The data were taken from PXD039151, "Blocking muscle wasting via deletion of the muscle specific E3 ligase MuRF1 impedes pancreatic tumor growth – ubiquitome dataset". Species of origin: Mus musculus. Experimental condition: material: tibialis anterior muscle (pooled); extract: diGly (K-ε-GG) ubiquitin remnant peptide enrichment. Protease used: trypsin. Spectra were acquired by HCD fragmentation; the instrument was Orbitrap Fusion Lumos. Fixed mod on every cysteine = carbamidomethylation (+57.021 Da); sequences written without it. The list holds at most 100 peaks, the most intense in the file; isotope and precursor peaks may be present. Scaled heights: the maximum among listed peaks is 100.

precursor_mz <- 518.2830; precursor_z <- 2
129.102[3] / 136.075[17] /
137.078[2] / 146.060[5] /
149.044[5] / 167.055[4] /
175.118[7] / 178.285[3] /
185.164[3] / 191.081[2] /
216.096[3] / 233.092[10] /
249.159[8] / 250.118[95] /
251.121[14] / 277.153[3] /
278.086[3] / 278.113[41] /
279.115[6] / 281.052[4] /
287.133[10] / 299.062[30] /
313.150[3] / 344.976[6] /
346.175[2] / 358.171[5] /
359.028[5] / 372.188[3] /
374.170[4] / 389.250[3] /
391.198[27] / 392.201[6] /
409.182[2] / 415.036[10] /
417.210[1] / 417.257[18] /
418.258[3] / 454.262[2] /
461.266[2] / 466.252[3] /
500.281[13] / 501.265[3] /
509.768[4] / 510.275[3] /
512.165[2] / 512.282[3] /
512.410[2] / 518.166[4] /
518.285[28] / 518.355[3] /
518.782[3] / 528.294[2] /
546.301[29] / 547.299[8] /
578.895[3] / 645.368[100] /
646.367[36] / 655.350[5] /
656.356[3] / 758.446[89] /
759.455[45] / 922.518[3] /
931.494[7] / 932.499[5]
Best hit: NYIVEK[GG]R
P(correct): 99%
Mods: a diglycine remnant of ubiquitin on K6 | Precursor mass error: +0.5 ppm | Bond coverage: 6 of 6 | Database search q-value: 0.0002
Fragment annotation: immonium Y = 136.075 | immonium Y isotope = 137.078 | y1+ = 175.118 | int. YI-CO = 249.159 | a2+ = 250.118 | a2+ isotope = 251.121 | int. YI = 277.153 | b2+ = 278.113 | b2+ isotope = 279.115 | int. EK[GG] = 372.188 | b3-NH3+ = 374.170 | b3+ = 391.198 | b3+ isotope = 392.201 | y2+ = 417.257 | y2+ isotope = 418.258 | y6++ = 461.266 | p-NH3++ = 509.768 | p++ = 518.285 | p++ isotope = 518.782 | y3-H2O+ = 528.294 | y3+ = 546.301 | y3+ isotope = 547.299 | y4+ = 645.368 | y4+ isotope = 646.367 | y5+ = 758.446 | y5+ isotope = 759.455